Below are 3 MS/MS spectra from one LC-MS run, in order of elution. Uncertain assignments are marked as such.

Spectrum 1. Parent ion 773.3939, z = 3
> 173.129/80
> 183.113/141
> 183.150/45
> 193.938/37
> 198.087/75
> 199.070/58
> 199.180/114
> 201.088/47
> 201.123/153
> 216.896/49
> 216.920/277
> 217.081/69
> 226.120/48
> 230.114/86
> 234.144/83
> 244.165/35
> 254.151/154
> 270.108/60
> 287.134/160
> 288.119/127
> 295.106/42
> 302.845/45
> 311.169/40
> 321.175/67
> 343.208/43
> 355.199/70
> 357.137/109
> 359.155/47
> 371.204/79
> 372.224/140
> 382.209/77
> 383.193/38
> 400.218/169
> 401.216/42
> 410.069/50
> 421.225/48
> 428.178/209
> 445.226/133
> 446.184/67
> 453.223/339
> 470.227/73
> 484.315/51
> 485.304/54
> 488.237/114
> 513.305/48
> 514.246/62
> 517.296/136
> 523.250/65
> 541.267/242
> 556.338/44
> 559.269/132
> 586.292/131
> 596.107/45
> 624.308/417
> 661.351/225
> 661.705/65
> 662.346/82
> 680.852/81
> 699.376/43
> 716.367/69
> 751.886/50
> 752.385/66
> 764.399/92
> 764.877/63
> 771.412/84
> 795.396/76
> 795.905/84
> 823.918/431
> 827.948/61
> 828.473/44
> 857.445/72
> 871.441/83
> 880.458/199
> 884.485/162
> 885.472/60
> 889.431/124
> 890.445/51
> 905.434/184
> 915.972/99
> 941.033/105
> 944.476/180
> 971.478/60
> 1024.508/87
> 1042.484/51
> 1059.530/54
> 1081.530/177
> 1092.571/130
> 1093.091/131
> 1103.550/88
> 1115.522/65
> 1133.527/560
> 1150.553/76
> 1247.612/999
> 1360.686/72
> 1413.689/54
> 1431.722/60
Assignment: LSASEALGSAALPS(-18.01)HSSAISQHSK
Confidence: 0.90
Precursor mass error: -2.7 ppm
Matched peaks: a2 = 173.13 | b2-H2O = 183.11 | internal SE-H2O = 199.07 | internal EA = 201.09 | b2 = 201.12 | internal SE = 217.08 | internal SAA = 230.11 | y2 = 234.14 | a3 = 244.17 | b3-H2O = 254.15 | internal ASE-H2O = 270.11 | internal GSAA = 287.13 | internal ASE = 288.12 | internal ASEA = 359.16 | y3 = 371.20 | internal AISQ = 400.22 | b5-H2O = 470.23 | b5 = 488.24 | y10^2 = 541.27 | b6 = 559.27 | y5 = 586.29 | y12^2 = 624.31 | y13^2 = 680.85 | y6 = 699.38 | y14^2 = 716.37 | y15^2 = 751.89 | y15^2 isotope = 752.39 | y16^2 = 795.40 | y16^2 isotope = 795.91 | y17^2 = 823.92 | y8 = 857.45 | y18-H2O^2 = 871.44 | y18^2 = 880.46 | y19^2 = 915.97 | y9 = 944.48 | y20-H2O^2 = 971.48 | y22^2 = 1059.53 | y10 = 1081.53 | y11-NH3 = 1133.53 | y11 = 1150.55 | y12 = 1247.61 | y13 = 1360.69 | y14 = 1431.72

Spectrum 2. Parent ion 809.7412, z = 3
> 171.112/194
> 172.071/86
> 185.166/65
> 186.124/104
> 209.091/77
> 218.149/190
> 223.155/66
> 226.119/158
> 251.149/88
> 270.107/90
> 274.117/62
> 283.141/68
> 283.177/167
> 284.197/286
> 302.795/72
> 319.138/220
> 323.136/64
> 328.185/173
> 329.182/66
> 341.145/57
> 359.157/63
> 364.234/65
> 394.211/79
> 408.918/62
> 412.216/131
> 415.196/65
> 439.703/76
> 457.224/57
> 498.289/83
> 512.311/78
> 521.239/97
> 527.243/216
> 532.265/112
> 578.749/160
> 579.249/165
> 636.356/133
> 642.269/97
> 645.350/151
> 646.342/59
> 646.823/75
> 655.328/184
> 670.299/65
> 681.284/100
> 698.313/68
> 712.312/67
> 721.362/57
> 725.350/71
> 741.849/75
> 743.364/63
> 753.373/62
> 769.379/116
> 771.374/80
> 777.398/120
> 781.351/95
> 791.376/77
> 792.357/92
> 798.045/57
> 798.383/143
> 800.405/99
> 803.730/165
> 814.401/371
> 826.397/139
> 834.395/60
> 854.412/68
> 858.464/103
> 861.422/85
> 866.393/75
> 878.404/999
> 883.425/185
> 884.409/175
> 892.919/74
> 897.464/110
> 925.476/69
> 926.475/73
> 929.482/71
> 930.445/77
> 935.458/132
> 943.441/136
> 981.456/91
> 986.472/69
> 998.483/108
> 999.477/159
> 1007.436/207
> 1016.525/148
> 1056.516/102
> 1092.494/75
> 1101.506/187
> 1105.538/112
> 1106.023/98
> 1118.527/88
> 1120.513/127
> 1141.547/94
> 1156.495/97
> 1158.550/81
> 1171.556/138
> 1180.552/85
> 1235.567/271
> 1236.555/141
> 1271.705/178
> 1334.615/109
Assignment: NGFIQSLKDDPSVSKEILAEAK with a calcium ion in place of two protons (+37.947 Da) (unlocalised)
Confidence: 0.40
Matched peaks: b2 = 172.07 | y2 = 218.15 | b3 = 319.14 | y3-H2O = 329.18 | b4-NH3 = 415.20 | b9^2 = 521.24 | b10^2 = 578.75 | b10^2 isotope = 579.25 | y12^2 = 636.36 | b7-NH3 = 743.36 | precursor-H2O^3 = 803.73 | y15^2 = 834.40 | y17-H2O^2 = 925.48 | y18^2 = 998.48 | b20^2 = 1105.54 | b10 = 1156.50 | y12 = 1271.71

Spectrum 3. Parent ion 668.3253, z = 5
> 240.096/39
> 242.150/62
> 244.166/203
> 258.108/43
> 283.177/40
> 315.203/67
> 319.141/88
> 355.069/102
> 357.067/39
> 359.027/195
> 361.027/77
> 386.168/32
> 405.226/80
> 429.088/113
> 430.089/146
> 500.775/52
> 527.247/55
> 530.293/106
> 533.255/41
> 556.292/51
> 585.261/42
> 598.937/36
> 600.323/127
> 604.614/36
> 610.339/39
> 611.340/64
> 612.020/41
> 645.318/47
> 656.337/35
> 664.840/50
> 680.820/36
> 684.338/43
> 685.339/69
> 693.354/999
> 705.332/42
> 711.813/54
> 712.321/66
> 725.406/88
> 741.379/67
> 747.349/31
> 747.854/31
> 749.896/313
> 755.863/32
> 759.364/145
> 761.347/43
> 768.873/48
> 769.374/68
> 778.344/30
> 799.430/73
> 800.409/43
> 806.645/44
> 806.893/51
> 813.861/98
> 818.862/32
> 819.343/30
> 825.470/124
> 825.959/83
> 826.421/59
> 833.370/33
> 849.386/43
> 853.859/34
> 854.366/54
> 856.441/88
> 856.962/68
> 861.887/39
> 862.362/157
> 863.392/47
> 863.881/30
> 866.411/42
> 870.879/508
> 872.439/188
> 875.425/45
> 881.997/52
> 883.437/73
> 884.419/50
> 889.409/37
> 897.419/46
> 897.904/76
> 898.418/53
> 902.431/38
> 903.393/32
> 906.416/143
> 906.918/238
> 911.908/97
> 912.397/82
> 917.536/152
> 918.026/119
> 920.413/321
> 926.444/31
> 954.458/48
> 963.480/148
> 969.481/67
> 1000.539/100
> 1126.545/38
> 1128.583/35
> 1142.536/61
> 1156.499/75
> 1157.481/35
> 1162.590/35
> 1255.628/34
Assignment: NGFIQSLKDDPSQSANVLGEAQKLNDSQAPK with a calcium ion in place of two protons (+37.947 Da) (unlocalised)
Confidence: 0.90
Matched peaks: internal GEA-H2O = 240.10 | internal IQ = 242.15 | y2 = 244.17 | internal GEA = 258.11 | y3 = 315.20 | b3 = 319.14 | internal GEAQ = 386.17 | y9^2 = 500.78 | y5 = 530.29 | y10-NH3^2 = 556.29 | internal PSQSAN = 585.26 | y11^2 = 600.32 | y6 = 645.32 | y12-NH3^2 = 656.34 | y12^2 = 664.84 | y13^2 = 693.35 | y14-NH3^2 = 741.38 | y14^2 = 749.90 | y7 = 759.36 | b14^2 = 778.34 | y15^2 = 799.43 | b15^2 = 813.86 | b16-NH3^2 = 862.36 | b16^2 = 870.88 | y8 = 872.44 | b17-NH3^2 = 911.91 | b17^2 = 920.41 | y9 = 1000.54 | b10 = 1156.50

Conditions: The sample was taken from Mus musculus. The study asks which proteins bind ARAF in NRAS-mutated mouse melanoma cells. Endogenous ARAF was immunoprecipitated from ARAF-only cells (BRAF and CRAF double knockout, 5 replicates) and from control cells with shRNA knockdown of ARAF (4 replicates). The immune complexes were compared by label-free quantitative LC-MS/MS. Sample details: strain: NRAS-mutated mouse melanoma cells; material: cultured melanoma cells; medium: HAM F-12 with 10% fetal bovine serum; extract: anti-ARAF immunoprecipitation, on-bead tryptic digest. The protein sample was treated with trypsin for digestion. MS instrument: Q Exactive HF-X | fragmentation: HCD.